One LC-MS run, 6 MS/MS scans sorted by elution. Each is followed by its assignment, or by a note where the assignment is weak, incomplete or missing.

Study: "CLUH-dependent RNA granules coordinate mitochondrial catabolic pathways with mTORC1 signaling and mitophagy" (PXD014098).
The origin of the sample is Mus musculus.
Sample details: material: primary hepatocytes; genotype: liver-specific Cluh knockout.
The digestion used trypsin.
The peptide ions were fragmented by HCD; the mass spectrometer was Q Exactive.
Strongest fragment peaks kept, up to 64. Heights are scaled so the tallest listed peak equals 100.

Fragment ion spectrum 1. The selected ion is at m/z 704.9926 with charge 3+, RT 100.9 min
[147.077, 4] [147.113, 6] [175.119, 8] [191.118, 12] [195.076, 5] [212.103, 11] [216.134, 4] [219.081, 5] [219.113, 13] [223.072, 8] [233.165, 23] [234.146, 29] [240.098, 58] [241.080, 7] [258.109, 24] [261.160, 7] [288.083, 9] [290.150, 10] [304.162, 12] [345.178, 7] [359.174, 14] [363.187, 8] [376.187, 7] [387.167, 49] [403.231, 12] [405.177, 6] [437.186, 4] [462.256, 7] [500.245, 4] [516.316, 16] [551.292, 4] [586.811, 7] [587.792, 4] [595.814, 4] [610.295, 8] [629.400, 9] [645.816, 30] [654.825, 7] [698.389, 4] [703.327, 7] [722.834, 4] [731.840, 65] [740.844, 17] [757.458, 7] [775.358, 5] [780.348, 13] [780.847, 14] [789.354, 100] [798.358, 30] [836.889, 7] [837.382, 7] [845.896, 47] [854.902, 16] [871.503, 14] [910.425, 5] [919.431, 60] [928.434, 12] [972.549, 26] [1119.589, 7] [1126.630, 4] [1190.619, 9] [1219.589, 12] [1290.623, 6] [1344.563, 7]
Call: EQFLDGDAWTNRW[Dioxidation]VESK [tentative]; else EQFLDGDAW[Dioxidation]TNRWVESK [tentative]
Positional isomers that this scan does not fully resolve.
Fragment matches, assuming the first:
[147.077, 4](n/a) [147.113, 6](y1) [175.119, 8](n/a) [191.118, 12](n/a) [195.076, 5](n/a) [212.103, 11](n/a) [216.134, 4](y2-H2O) [219.081, 5](n/a) [219.113, 13](n/a) [223.072, 8](n/a) [233.165, 23](internal FL-CO) [234.146, 29](y2) [240.098, 58](b2-H2O) [241.080, 7](b2-NH3) [258.109, 24](b2) [261.160, 7](internal FL) [288.083, 9](internal DGD) [290.150, 10](n/a) [304.162, 12](n/a) [345.178, 7](y3-H2O) [359.174, 14](internal AWT) [363.187, 8](y3) [376.187, 7](internal FLD) [387.167, 49](b3-H2O) [403.231, 12](n/a) [405.177, 6](b3) [437.186, 4](n/a) [462.256, 7](y4) [500.245, 4](n/a) [516.316, 16](n/a) [551.292, 4](n/a) [586.811, 7](n/a) [587.792, 4](n/a) [595.814, 4](n/a) [610.295, 8](y9-H2O^2) [629.400, 9](n/a) [645.816, 30](y10-H2O^2) [654.825, 7](y10^2) [698.389, 4](n/a) [703.327, 7](y11-H2O^2) [722.834, 4](n/a) [731.840, 65](y12-H2O^2) [740.844, 17](y12^2) [757.458, 7](n/a) [775.358, 5](n/a) [780.348, 13](n/a) [780.847, 14](n/a) [789.354, 100](y13-H2O^2) [798.358, 30](y13^2) [836.889, 7](n/a) [837.382, 7](n/a) [845.896, 47](y14-H2O^2) [854.902, 16](y14^2) [871.503, 14](n/a) [910.425, 5](n/a) [919.431, 60](y15-H2O^2) [928.434, 12](y15^2) [972.549, 26](n/a) [1119.589, 7](n/a) [1126.630, 4](n/a) [1190.619, 9](n/a) [1219.589, 12](y9-H2O) [1290.623, 6](y10-H2O) [1344.563, 7](n/a)

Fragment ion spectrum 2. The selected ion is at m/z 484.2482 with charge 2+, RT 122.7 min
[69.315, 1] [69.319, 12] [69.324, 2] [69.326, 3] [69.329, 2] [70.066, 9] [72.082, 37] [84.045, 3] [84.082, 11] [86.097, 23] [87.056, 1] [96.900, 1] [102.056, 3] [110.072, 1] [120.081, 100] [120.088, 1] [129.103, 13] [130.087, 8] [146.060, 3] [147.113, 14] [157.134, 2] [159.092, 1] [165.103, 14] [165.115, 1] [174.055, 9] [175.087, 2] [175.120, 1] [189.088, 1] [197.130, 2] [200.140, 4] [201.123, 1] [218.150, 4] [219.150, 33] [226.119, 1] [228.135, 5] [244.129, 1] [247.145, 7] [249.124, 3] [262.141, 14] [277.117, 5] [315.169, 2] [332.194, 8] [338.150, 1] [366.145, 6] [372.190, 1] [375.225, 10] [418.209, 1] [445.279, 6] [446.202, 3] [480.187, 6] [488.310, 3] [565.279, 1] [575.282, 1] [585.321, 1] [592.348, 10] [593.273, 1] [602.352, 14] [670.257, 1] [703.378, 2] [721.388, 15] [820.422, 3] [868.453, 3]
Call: FW[Dioxidation]NILDK [fairly confident]
Modifications: dioxidation on W2
Fragment matches:
[69.315, 1](n/a) [69.319, 12](n/a) [69.324, 2](n/a) [69.326, 3](n/a) [69.329, 2](n/a) [70.066, 9](n/a) [72.082, 37](n/a) [84.045, 3](n/a) [84.082, 11](Imm-K-NH3) [86.097, 23](Imm-L/I) [87.056, 1](Imm-N) [96.900, 1](n/a) [102.056, 3](n/a) [110.072, 1](n/a) [120.081, 100](Imm-F) [120.088, 1](n/a) [129.103, 13](y1-H2O) [130.087, 8](y1-NH3) [146.060, 3](n/a) [147.113, 14](y1) [157.134, 2](n/a) [159.092, 1](Imm-W) [165.103, 14](n/a) [165.115, 1](n/a) [174.055, 9](n/a) [175.087, 2](n/a) [175.120, 1](n/a) [189.088, 1](n/a) [197.130, 2](n/a) [200.140, 4](internal NI-CO) [201.123, 1](n/a) [218.150, 4](n/a) [219.150, 33](n/a) [226.119, 1](n/a) [228.135, 5](internal NI) [244.129, 1](y2-H2O) [247.145, 7](n/a) [249.124, 3](n/a) [262.141, 14](y2) [277.117, 5](n/a) [315.169, 2](n/a) [332.194, 8](n/a) [338.150, 1](a2) [366.145, 6](b2) [372.190, 1](n/a) [375.225, 10](y3) [418.209, 1](n/a) [445.279, 6](n/a) [446.202, 3](internal W[Dioxidation]NI) [480.187, 6](b3) [488.310, 3](y4) [565.279, 1](a4) [575.282, 1](n/a) [585.321, 1](y5-NH3) [592.348, 10](n/a) [593.273, 1](b4) [602.352, 14](y5) [670.257, 1](n/a) [703.378, 2](n/a) [721.388, 15](n/a) [820.422, 3](y6) [868.453, 3](n/a)

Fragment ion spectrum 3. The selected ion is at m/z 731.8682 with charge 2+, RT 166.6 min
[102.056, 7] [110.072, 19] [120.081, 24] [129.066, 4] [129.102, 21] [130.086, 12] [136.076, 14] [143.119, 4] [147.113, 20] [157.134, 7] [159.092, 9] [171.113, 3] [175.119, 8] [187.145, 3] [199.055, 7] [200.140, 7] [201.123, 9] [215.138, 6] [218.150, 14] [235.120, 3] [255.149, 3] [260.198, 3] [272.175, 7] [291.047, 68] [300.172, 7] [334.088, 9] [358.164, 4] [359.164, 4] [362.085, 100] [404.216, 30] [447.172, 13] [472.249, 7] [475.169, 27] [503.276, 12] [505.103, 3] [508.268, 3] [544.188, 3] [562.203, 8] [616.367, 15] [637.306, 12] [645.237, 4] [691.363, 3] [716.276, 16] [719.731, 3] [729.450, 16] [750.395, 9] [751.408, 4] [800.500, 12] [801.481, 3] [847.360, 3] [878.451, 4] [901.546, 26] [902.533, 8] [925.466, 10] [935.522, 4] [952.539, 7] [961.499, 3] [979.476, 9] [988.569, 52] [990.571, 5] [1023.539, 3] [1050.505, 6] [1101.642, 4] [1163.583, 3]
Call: C[Pyro-carbamidomethyl]M[Oxidation]ALSTAILVGEAK [fairly confident]
Modifications: cyclised carbamidomethylation on C1 and oxidation on M2
Fragment matches:
[102.056, 7](Imm-E) [110.072, 19](n/a) [120.081, 24](n/a) [129.066, 4](n/a) [129.102, 21](y1-H2O) [130.086, 12](y1-NH3) [136.076, 14](n/a) [143.119, 4](n/a) [147.113, 20](y1) [157.134, 7](n/a) [159.092, 9](n/a) [171.113, 3](n/a) [175.119, 8](n/a) [187.145, 3](n/a) [199.055, 7](n/a) [200.140, 7](y2-H2O) [201.123, 9](y2-NH3) [215.138, 6](n/a) [218.150, 14](y2) [235.120, 3](n/a) [255.149, 3](n/a) [260.198, 3](n/a) [272.175, 7](n/a) [291.047, 68](b2) [300.172, 7](n/a) [334.088, 9](a3) [358.164, 4](n/a) [359.164, 4](n/a) [362.085, 100](b3) [404.216, 30](y4) [447.172, 13](a4) [472.249, 7](n/a) [475.169, 27](b4) [503.276, 12](y5) [505.103, 3](n/a) [508.268, 3](n/a) [544.188, 3](b5-H2O) [562.203, 8](b5) [616.367, 15](y6) [637.306, 12](n/a) [645.237, 4](b6-H2O) [691.363, 3](n/a) [716.276, 16](b7-H2O) [719.731, 3](n/a) [729.450, 16](y7) [750.395, 9](n/a) [751.408, 4](n/a) [800.500, 12](y8) [801.481, 3](n/a) [847.360, 3](b8) [878.451, 4](n/a) [901.546, 26](y9) [902.533, 8](n/a) [925.466, 10](n/a) [935.522, 4](n/a) [952.539, 7](n/a) [961.499, 3](n/a) [979.476, 9](n/a) [988.569, 52](y10) [990.571, 5](n/a) [1023.539, 3](n/a) [1050.505, 6](n/a) [1101.642, 4](y11) [1163.583, 3](n/a)

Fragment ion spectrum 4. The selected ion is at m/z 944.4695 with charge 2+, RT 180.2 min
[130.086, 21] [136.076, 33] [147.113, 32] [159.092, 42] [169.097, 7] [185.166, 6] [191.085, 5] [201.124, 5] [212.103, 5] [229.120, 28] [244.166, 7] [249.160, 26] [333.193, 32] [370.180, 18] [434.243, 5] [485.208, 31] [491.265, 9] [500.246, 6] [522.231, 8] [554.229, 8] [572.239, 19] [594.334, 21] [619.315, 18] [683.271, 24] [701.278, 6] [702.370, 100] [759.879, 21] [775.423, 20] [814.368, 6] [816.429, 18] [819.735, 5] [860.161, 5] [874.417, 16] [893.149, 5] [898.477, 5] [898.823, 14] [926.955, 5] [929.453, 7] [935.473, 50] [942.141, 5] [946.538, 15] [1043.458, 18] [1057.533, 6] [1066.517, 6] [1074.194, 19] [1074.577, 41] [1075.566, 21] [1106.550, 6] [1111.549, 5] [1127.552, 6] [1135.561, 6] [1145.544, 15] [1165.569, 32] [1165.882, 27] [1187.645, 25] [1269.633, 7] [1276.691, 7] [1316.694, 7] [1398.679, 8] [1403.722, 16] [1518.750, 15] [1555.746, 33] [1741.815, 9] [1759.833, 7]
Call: C[Pyro-carbamidomethyl]ILDSELEGIRGAGTWK [leaning]
Fragment matches:
[130.086, 21](y1-NH3) [136.076, 33](n/a) [147.113, 32](y1) [159.092, 42](Imm-W) [169.097, 7](n/a) [185.166, 6](n/a) [191.085, 5](n/a) [201.124, 5](internal LD-CO) [212.103, 5](n/a) [229.120, 28](internal LD) [244.166, 7](n/a) [249.160, 26](n/a) [333.193, 32](y2) [370.180, 18](b3) [434.243, 5](y3) [485.208, 31](b4) [491.265, 9](y4) [500.246, 6](n/a) [522.231, 8](n/a) [554.229, 8](b5-H2O) [572.239, 19](b5) [594.334, 21](y11^2) [619.315, 18](y6) [683.271, 24](b6-H2O) [701.278, 6](b6) [702.370, 100](y13^2) [759.879, 21](y14^2) [775.423, 20](y7) [814.368, 6](b7) [816.429, 18](y15^2) [819.735, 5](n/a) [860.161, 5](n/a) [874.417, 16](n/a) [893.149, 5](n/a) [898.477, 5](n/a) [898.823, 14](n/a) [926.955, 5](n/a) [929.453, 7](n/a) [935.473, 50](precursor-H2O^2) [942.141, 5](n/a) [946.538, 15](n/a) [1043.458, 18](n/a) [1057.533, 6](y10-NH3) [1066.517, 6](n/a) [1074.194, 19](n/a) [1074.577, 41](y10) [1075.566, 21](n/a) [1106.550, 6](n/a) [1111.549, 5](n/a) [1127.552, 6](n/a) [1135.561, 6](n/a) [1145.544, 15](n/a) [1165.569, 32](n/a) [1165.882, 27](n/a) [1187.645, 25](y11) [1269.633, 7](b11) [1276.691, 7](n/a) [1316.694, 7](y12) [1398.679, 8](n/a) [1403.722, 16](y13) [1518.750, 15](y14) [1555.746, 33](b15) [1741.815, 9](b16) [1759.833, 7](n/a)

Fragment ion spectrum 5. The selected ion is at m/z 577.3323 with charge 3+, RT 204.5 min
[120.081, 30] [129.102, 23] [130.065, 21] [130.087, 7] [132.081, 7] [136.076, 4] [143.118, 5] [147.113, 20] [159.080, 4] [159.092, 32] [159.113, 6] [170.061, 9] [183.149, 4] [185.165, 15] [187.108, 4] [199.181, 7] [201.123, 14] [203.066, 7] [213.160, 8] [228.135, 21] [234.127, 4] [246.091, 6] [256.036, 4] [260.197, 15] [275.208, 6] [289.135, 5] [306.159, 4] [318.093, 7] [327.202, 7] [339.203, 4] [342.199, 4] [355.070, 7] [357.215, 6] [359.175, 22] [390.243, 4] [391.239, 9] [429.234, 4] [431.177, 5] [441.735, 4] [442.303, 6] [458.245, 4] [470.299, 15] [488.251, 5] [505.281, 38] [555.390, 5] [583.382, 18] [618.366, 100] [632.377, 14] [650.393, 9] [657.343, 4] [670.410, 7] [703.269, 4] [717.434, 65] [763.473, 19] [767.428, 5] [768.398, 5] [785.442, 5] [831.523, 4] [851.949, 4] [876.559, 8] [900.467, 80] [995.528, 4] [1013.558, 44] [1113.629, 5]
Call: KLDILSN[Deamidated]DLVINMLK [confident]
Modifications: deamidation on N7
Fragment matches:
[120.081, 30](n/a) [129.102, 23](y1-H2O) [130.065, 21](n/a) [130.087, 7](y1-NH3) [132.081, 7](n/a) [136.076, 4](n/a) [143.118, 5](n/a) [147.113, 20](y1) [159.080, 4](n/a) [159.092, 32](n/a) [159.113, 6](n/a) [170.061, 9](n/a) [183.149, 4](n/a) [185.165, 15](internal LV-CO) [187.108, 4](n/a) [199.181, 7](n/a) [201.123, 14](internal LS) [203.066, 7](internal SN[Deamidated]) [213.160, 8](internal LV) [228.135, 21](internal IN) [234.127, 4](n/a) [246.091, 6](internal NM) [256.036, 4](n/a) [260.197, 15](y2) [275.208, 6](n/a) [289.135, 5](n/a) [306.159, 4](n/a) [318.093, 7](internal SN[Deamidated]D) [327.202, 7](internal VIN) [339.203, 4](b3-H2O) [342.199, 4](n/a) [355.070, 7](n/a) [357.215, 6](b3) [359.175, 22](internal INM) [390.243, 4](n/a) [391.239, 9](y3) [429.234, 4](internal DILS) [431.177, 5](internal LSN[Deamidated]D) [441.735, 4](b8-H2O^2) [442.303, 6](a4) [458.245, 4](internal VINM) [470.299, 15](b4) [488.251, 5](y4-NH3) [505.281, 38](y4) [555.390, 5](a5) [583.382, 18](b5) [618.366, 100](y5) [632.377, 14](n/a) [650.393, 9](n/a) [657.343, 4](n/a) [670.410, 7](b6) [703.269, 4](n/a) [717.434, 65](y6) [763.473, 19](n/a) [767.428, 5](b7-H2O) [768.398, 5](n/a) [785.442, 5](b7) [831.523, 4](n/a) [851.949, 4](n/a) [876.559, 8](n/a) [900.467, 80](b8) [995.528, 4](n/a) [1013.558, 44](b9) [1113.629, 5](n/a)

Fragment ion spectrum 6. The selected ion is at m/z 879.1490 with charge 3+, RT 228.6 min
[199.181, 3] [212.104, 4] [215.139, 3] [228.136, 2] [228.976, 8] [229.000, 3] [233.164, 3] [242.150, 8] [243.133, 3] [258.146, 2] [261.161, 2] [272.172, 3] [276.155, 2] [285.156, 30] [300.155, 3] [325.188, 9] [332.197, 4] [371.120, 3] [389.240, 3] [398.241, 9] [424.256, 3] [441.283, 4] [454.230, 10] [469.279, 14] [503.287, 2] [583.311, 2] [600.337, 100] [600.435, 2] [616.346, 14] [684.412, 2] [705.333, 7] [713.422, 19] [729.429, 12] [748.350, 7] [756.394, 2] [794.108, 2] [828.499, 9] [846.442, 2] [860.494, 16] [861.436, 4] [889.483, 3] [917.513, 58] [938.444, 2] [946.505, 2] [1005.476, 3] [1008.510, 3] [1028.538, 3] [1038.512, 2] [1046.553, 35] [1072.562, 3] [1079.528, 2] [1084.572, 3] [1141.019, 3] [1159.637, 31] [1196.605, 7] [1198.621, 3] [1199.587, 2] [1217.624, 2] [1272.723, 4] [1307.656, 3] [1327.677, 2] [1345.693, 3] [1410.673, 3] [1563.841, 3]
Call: GVQLAFLVDEGSFILEGFIPNLEK [fairly confident]
Modifications: none
Fragment matches:
[199.181, 3](n/a) [212.104, 4](internal PN) [215.139, 3](internal LE-CO) [228.136, 2](internal VQ) [228.976, 8](n/a) [229.000, 3](n/a) [233.164, 3](internal FL-CO) [242.150, 8](internal QL) [243.133, 3](internal LE) [258.146, 2](y2-H2O) [261.161, 2](internal FL) [272.172, 3](n/a) [276.155, 2](y2) [285.156, 30](b3) [300.155, 3](internal LEG) [325.188, 9](internal IPN) [332.197, 4](internal LAF) [371.120, 3](n/a) [389.240, 3](y3) [398.241, 9](b4) [424.256, 3](n/a) [441.283, 4](a5) [454.230, 10](internal PNLE) [469.279, 14](b5) [503.287, 2](y4) [583.311, 2](y5-NH3) [600.337, 100](y5) [600.435, 2](n/a) [616.346, 14](b6) [684.412, 2](n/a) [705.333, 7](n/a) [713.422, 19](y6) [729.429, 12](b7) [748.350, 7](n/a) [756.394, 2](n/a) [794.108, 2](n/a) [828.499, 9](b8) [846.442, 2](n/a) [860.494, 16](y7) [861.436, 4](n/a) [889.483, 3](n/a) [917.513, 58](y8) [938.444, 2](n/a) [946.505, 2](n/a) [1005.476, 3](n/a) [1008.510, 3](n/a) [1028.538, 3](y9-H2O) [1038.512, 2](n/a) [1046.553, 35](y9) [1072.562, 3](b10) [1079.528, 2](n/a) [1084.572, 3](n/a) [1141.019, 3](n/a) [1159.637, 31](y10) [1196.605, 7](n/a) [1198.621, 3](b12-H2O) [1199.587, 2](b12-NH3) [1217.624, 2](n/a) [1272.723, 4](y11) [1307.656, 3](n/a) [1327.677, 2](n/a) [1345.693, 3](b13-H2O) [1410.673, 3](n/a) [1563.841, 3](y14)